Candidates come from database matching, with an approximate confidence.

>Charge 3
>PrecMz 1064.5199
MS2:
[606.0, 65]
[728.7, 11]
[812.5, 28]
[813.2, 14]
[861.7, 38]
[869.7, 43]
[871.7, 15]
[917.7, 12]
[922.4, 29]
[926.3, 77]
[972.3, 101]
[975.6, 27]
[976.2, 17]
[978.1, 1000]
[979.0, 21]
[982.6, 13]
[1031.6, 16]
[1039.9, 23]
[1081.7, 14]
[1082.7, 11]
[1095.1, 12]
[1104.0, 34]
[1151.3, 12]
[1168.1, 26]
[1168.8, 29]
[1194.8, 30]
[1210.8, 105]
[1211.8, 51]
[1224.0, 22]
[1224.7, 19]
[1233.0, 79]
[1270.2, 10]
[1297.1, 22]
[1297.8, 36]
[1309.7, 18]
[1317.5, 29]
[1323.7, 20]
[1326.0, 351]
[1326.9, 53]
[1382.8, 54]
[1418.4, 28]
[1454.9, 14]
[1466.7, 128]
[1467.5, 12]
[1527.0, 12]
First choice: EMPALGEEEQQVINGEQVPELMTHLFSK[Label:13C(6)15N(2)] (good)
Formula: C132[13C]6H219N33[15N]2O47S2
Calculated monoisotopic mass: 3190.5406 Da
Error: -0.9 ppm
Explained intensity: 68%
Bond coverage: 10 of 27
Organism: Staphylococcus aureus
Observed mass: 3190.538 Da
Residues the ladder does not order: E1-M2, P3-L5, E9-Q11, G15-V18, P19-K28
Peak annotations:
606.0 → y10^2+
812.5 → y14^2+
869.7 → y15^2+
926.3 → y16^2+
975.6 → y17^2+
978.1 → y26^3+
1168.1 → y20^2+
1210.8 → y10
1211.8 → y10 iso1
1233.0 → y21^2+
1297.1 → y22^2+
1323.7 → b12-18
1326.0 → y23^2+

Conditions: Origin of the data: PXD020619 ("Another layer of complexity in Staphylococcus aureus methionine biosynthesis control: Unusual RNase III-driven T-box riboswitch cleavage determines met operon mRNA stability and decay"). This one is from Staphylococcus aureus subsp. aureus str. Newman. Protease used: trypsin. Fragments were measured at unit resolution, so match them within 0.5 m/z.